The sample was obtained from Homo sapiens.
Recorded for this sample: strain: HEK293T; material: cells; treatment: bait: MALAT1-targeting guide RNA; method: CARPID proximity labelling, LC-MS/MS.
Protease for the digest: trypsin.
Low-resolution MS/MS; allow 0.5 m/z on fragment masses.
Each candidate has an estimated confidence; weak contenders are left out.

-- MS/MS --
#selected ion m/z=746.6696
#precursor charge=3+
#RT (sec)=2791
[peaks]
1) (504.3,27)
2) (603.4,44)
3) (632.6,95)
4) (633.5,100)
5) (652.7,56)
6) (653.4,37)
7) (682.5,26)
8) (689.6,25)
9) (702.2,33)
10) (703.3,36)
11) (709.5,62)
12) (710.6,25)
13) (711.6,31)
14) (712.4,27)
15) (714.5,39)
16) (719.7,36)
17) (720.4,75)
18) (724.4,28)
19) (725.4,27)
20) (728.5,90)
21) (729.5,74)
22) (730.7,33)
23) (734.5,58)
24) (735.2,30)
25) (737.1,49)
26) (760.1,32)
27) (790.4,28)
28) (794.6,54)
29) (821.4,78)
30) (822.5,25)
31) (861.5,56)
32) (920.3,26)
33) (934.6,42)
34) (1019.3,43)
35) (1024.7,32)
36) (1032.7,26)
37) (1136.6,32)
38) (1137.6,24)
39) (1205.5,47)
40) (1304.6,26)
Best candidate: M[Oxidation]SFVM[Oxidation]EYVGEVITSEEAER (fairly high, 90%)
PTMs: oxidation on M1 and oxidation on M5 | Monoisotopic mass: 2236.9868 Da | Precursor mass error: +0.1 ppm | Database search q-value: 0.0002 | Protein match: Histone-lysine N-methyltransferase SUV39H2 (SUV39H2, Q9H5I1) | Position in protein: 274-292 | Organism: Homo sapiens | Observed mass: 2236.987 Da
Interpreted peaks: y4 (504.3), y5 (633.5), y6 (720.4), y7 (821.4), y8 (934.6), b7 (920.3), b8 (1019.3), b10 (1205.5), b10(2+) (603.4), b11 (1304.6), b11(2+) (652.7), b12(2+) (709.5), b13(2+) (760.1), b18(2+) (1032.7), b14-18(2+) (794.6), y7 13C (822.5)